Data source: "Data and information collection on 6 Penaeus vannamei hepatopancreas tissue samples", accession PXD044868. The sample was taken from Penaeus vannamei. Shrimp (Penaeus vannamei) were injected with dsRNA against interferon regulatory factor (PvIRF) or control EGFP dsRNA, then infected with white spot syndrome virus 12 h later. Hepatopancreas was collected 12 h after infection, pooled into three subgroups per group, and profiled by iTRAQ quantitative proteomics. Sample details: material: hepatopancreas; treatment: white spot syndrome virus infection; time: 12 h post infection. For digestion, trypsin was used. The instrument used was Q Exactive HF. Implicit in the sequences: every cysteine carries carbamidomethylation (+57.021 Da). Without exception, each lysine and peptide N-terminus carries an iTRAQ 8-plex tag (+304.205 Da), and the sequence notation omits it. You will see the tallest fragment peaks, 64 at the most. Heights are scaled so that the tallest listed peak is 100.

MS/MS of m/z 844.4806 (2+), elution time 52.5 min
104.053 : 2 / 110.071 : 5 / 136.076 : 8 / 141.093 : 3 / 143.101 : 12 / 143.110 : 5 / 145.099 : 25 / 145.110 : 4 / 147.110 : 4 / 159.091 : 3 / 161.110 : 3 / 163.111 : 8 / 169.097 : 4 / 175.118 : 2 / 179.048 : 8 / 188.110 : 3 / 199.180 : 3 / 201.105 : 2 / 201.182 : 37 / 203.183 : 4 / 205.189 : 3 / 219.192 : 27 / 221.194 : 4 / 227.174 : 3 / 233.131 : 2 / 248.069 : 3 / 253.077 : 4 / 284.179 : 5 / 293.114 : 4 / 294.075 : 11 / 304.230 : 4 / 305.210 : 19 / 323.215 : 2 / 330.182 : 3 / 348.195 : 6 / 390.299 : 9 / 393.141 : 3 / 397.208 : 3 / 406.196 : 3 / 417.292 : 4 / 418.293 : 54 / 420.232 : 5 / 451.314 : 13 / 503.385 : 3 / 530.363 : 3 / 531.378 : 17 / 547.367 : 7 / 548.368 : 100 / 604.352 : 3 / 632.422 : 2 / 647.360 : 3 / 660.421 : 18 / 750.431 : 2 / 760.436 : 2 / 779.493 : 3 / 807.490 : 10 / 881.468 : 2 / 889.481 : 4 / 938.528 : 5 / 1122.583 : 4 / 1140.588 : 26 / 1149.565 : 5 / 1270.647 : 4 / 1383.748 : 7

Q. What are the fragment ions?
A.
- y2, 548.368
- b1, 418.293
- b7, 1140.588
- intact tag, 305.210
- b3, 660.421
- b2, 531.378
- y1, 451.314
- b4, 807.490
- a1, 390.299
- b5, 938.528
- y8, 1270.647
- b7-H2O, 1122.583
- a2, 503.385
- a4, 779.493
- a3, 632.422
- y5, 881.468
- y4, 750.431
- immonium M, 104.053

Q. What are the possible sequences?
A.
1) IIEFMSDPK, firm

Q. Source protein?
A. Protein disulfide-isomerase A5 (C7M84_003451, A0A423TN25), residues 359 to 367.

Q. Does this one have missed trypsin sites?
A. Count: 0.

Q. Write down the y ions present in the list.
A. y1, y2, y4, y5 and y8.